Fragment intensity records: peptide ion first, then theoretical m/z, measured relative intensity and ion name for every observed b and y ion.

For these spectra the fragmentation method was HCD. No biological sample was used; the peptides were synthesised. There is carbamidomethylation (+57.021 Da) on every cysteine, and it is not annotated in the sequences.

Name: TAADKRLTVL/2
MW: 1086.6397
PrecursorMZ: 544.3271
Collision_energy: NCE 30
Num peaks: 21
132.102 177 y1
173.092 982 b2
231.170 171 y2
244.129 208 b3
359.156 161 b4
365.253 155 y6²⁺
422.766 85 y7²⁺
429.246 197 b8²⁺
458.285 851 y8²⁺
478.780 578 b9²⁺
487.251 95 b5
493.803 560 y9²⁺
601.403 156 y5
643.352 88 b6
729.498 701 y6
756.436 134 b7
844.525 489 y7
857.484 179 b8
915.562 999 y8
956.552 99 b9
986.599 65 y9

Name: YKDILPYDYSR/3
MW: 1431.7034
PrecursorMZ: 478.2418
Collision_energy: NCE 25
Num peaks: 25
175.119 24 y1
213.111 10 y3²⁺
260.642 9 b4²⁺
262.151 47 y2
270.624 11 y4²⁺
292.166 37 b2
317.184 23 b5²⁺
352.156 3 y5²⁺
365.710 68 b6²⁺
400.682 999 y6²⁺
407.193 57 b3
425.214 236 y3
447.242 7 b7²⁺
457.224 23 y7²⁺
504.755 10 b8²⁺
520.277 294 b4
540.241 611 y4
633.361 319 b5
635.327 10 y10²⁺
703.305 395 y5
730.413 79 b6
800.357 570 y6
893.477 8 b7
913.441 2 y7
1008.504 8 b8

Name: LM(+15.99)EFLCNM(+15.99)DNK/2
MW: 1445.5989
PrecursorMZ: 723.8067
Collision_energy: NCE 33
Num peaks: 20
147.113 101 y1
261.127 999 b2
261.156 351 y2
376.183 150 y3
390.169 625 b3
399.149 17 y6²⁺
455.691 19 y7²⁺
523.218 164 y4
529.226 33 y8²⁺
537.238 248 b4
593.747 10 y9²⁺
637.261 356 y5
667.265 61 y10²⁺
797.292 750 y6
810.352 15 b6
910.376 560 y7
1057.444 437 y8
1071.431 7 b8
1186.487 557 y9
1333.522 21 y10

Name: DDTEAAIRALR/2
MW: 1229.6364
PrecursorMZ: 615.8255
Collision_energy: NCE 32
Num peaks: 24
175.119 227 y1
231.061 74 b2
288.203 15 y2
314.716 8 y5²⁺
332.109 60 b3
350.235 21 y6²⁺
359.240 53 y3
385.753 265 y7²⁺
436.709 3 b8²⁺
450.275 27 y8²⁺
461.151 33 b4
500.799 999 y9²⁺
515.341 14 y4
532.189 30 b5
558.312 552 y10²⁺
603.226 27 b6
628.425 13 y5
699.462 18 y6
770.500 21 y7
872.411 25 b8
899.542 10 y8
943.448 31 b9
1000.590 3 y9
1056.532 79 b10

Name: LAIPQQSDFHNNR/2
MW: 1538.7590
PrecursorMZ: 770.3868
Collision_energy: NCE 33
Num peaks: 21
175.119 39 y1
185.128 229 b2
289.162 30 y2
298.213 24 b3
395.265 4 b4
403.205 83 y3
445.199 6 y7²⁺
509.228 27 y8²⁺
540.264 84 y4
573.258 62 y9²⁺
621.784 999 y10²⁺
651.382 4 b6
678.326 82 y11²⁺
687.332 222 y5
713.845 3 y12²⁺
802.359 73 y6
889.391 210 y7
1017.450 304 y8
1145.508 77 y9
1242.561 566 y10
1355.645 8 y11

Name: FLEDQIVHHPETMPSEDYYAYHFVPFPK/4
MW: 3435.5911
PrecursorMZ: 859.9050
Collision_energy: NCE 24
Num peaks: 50
147.113 118 y1
244.166 919 y2
261.160 726 b2
390.202 122 b3
436.245 234 y7²⁺
488.287 583 y4
505.229 136 b4
517.777 164 y8²⁺
553.295 67 y9²⁺
560.283 81 b9²⁺
587.355 148 y5
620.626 60 y15³⁺
633.288 64 b5
634.827 59 y10²⁺
669.304 85 b17³⁺
673.330 148 b11²⁺
716.358 376 y11²⁺
723.854 125 b12²⁺
734.424 396 y6
746.372 111 b6
773.354 356 y19³⁺
789.375 329 b13²⁺
819.040 103 y20³⁺
845.440 62 b7
864.727 100 y21³⁺
871.482 309 y7
897.749 273 y22³⁺
901.732 322 b22³⁺
930.436 437 y15²⁺
935.444 87 y23³⁺
945.938 58 b16²⁺
950.755 287 b23³⁺
978.130 105 y24³⁺
982.499 74 b8
983.778 550 b24³⁺
995.956 110 y16²⁺
1003.452 624 b17²⁺
1016.473 313 y25³⁺
1034.546 250 y8
1059.487 999 y26³⁺
1065.151 248 b26³⁺
1084.983 303 b18²⁺
1105.583 245 y9
1119.558 310 b9
1159.527 252 y19²⁺
1202.034 174 b20²⁺
1268.646 115 y10
1283.565 105 b21²⁺
1346.120 122 y22²⁺
1475.163 82 b24²⁺

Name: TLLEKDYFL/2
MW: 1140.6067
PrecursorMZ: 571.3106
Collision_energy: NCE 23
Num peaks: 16
132.102 195 y1
215.139 517 b2
279.170 102 y2
328.223 72 b3
457.266 28 b4
464.245 82 y7²⁺
505.763 48 b8²⁺
520.787 13 y8²⁺
585.361 11 b5
685.356 76 y5
700.388 27 b6
814.398 243 y6
863.451 235 b7
927.482 999 y7
1010.519 304 b8
1040.566 14 y8